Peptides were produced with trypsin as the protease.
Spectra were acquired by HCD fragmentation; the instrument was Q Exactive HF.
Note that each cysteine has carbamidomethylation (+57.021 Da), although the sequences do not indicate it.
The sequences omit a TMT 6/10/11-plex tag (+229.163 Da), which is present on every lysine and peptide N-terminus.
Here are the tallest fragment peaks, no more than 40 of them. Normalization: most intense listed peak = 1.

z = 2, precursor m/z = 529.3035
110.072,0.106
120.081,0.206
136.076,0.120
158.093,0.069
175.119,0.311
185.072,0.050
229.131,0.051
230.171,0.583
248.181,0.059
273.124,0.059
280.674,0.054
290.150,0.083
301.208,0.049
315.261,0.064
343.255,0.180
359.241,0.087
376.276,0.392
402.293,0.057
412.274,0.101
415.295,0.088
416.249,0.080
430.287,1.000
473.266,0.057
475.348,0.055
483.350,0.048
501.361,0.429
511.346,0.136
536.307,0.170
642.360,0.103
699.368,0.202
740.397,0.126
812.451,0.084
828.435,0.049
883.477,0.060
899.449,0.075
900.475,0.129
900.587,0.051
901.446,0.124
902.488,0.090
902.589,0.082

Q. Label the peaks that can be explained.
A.
| m/z | ion |
|---|---|
| 175.119 | y1 |
| 359.241 | y3 |
| 642.360 | y6 |
| 416.249 | b1 |
| 473.266 | b2 |
| 699.368 | b4 |
| 812.451 | b5 |
| 158.093 | y1-NH3 |
| 229.131 | y2-NH3 |
| 230.171 | intact tag |

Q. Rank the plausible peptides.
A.
#1 WGPELAR (high)